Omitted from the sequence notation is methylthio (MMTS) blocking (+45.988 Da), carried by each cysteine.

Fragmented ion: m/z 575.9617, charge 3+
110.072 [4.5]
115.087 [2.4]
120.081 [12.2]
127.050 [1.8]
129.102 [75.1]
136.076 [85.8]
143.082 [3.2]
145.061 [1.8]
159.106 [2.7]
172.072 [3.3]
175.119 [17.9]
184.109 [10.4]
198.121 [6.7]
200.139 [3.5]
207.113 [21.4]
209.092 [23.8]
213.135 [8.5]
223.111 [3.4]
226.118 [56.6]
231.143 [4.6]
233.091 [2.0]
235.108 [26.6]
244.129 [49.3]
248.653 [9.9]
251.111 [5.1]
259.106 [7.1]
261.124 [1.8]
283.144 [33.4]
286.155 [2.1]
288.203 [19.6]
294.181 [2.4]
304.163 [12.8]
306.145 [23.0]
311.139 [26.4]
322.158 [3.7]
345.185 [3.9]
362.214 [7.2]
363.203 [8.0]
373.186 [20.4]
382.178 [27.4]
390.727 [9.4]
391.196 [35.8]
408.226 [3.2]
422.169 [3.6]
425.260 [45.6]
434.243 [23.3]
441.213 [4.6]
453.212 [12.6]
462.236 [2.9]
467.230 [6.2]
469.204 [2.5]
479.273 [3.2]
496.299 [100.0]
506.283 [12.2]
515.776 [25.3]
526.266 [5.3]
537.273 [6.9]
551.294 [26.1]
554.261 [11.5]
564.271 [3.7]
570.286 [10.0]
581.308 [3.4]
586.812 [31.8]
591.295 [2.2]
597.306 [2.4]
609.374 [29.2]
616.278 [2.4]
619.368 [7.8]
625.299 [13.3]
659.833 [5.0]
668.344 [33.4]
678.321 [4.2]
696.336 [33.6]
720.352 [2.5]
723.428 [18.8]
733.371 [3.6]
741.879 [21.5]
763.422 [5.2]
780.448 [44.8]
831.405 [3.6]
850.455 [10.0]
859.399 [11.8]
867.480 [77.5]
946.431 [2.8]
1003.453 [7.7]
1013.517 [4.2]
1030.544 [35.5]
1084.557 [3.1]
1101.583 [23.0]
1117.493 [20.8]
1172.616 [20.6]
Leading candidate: DKFYAAYSGNIAHLR (0.99)
Modified residues: none
Theoretical neutral mass: 1724.8635 Da
Error: -0.1 ppm
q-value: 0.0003
Peak annotations: 175.119 is y1 | 288.203 is y2 | 425.260 is y3 | 213.135 is y3^2 | 496.299 is y4 | 248.653 is y4^2 | 723.428 is y6 | 362.214 is y6^2 | 780.448 is y7 | 390.727 is y7^2 | 867.480 is y8 | 434.243 is y8^2 | 1030.544 is y9 | 515.776 is y9^2 | 1101.583 is y10 | 551.294 is y10^2 | 1172.616 is y11 | 586.812 is y11^2 | 668.344 is y12^2 | 741.879 is y13^2 | 244.129 is b2 | 391.196 is b3 | 554.261 is b4 | 625.299 is b5 | 696.336 is b6 | 859.399 is b7 | 946.431 is b8 | 1003.453 is b9 | 1117.493 is b10 | 479.273 is y4-NH3 | 763.422 is y7-NH3 | 850.455 is y8-NH3 | 1013.517 is y9-NH3 | 1084.557 is y10-NH3 | 659.833 is y12-NH3^2 | 733.371 is y13-NH3^2 | 226.118 is b2-H2O | 373.186 is b3-H2O | 678.321 is b6-H2O | 363.203 is a3 | 526.266 is a4 | 597.306 is a5 | 831.405 is a7 | 570.286 is p-NH3^3 | 115.087 is internal AA-CO | 127.050 is internal SG-H2O | 143.082 is internal AA | 145.061 is internal SG | 172.072 is internal GN | 207.113 is internal YA-CO | 235.108 is internal YA | 259.106 is internal SGN | 283.144 is internal FY-CO | 306.145 is internal YAA | 311.139 is internal FY | 382.178 is internal FYA | 422.169 is internal YSGN | 453.212 is internal FYAA | 110.072 is imm(H) | 120.081 is imm(F) | 136.076 is imm(Y)

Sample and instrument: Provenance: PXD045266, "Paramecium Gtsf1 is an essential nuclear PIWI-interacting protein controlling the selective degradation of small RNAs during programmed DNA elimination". In terms of species, the sample is from Paramecium triaurelia. The sample: strain: 51; material: whole cells; time: about 1.5 h before onset of autogamy; extract: anti-FLAG immunoprecipitation. Enzymatic digestion was performed using trypsin. Instrument | LTQ Orbitrap Elite.